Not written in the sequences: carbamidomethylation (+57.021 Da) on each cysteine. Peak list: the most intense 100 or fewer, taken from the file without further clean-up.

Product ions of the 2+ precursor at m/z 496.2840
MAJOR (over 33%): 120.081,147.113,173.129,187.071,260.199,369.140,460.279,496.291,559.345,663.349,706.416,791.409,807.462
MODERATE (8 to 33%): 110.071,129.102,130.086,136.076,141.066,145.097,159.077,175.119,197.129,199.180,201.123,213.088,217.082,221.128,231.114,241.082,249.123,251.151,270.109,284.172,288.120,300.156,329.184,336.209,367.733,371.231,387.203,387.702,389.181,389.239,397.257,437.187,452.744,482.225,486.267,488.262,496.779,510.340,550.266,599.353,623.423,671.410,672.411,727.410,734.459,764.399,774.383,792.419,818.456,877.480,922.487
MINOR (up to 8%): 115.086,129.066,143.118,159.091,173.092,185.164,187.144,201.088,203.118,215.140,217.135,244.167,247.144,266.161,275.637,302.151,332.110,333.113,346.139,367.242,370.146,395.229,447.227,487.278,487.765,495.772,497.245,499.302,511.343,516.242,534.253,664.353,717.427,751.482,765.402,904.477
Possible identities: {"(-17.03)-QEQLLLHK": 0.99}
Mods: cyclisation to pyroglutamate on the N-terminus | Formula: C45H74N12O13 | Calculated mass: 990.5498 Da | Precursor error: +3.6 ppm | Matched intensity: 20% | Bond coverage: 6 of 7 | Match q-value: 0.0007 | Observed mass: 990.553 Da
Matched peaks:
  369.140 b3
  147.113 y1
  510.340 y4
  284.172 y2
  110.071 imm H
  129.102 y1-H2O
  397.257 y3
  130.086 y1-NH3
  623.423 y5
  482.225 b4
  241.082 b2
  213.088 a2
  734.459 y6-NH3
  367.733 y6-NH3²⁺
  487.765 parent-NH3²⁺
  511.343 y4 M+1
  266.161 y2-H2O
  487.278 parent-H2O²⁺
  370.146 b3 M+1
  751.482 y6

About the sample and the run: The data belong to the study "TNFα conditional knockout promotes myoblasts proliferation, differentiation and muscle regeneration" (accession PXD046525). Source organism: Mus musculus. Nuclear/cytoplasmic protein kit extraction, sonication, acetone precipitation, trypsin digestion, DTT/IAA; nanoLC (EASY-nLC 1200, 25 cm C18, 90 min gradient) on Orbitrap Exploris 480 with FAIMS (-45/-65 V), DDA top-25 HCD. The sample: material: primary myoblasts; genotype: floxed control (Tnf flox); time: 2 days differentiation; extract: nuclear protein fraction. Peptides were produced with trypsin as the protease. Mass spectrometer Orbitrap Exploris 480, fragmentation HCD.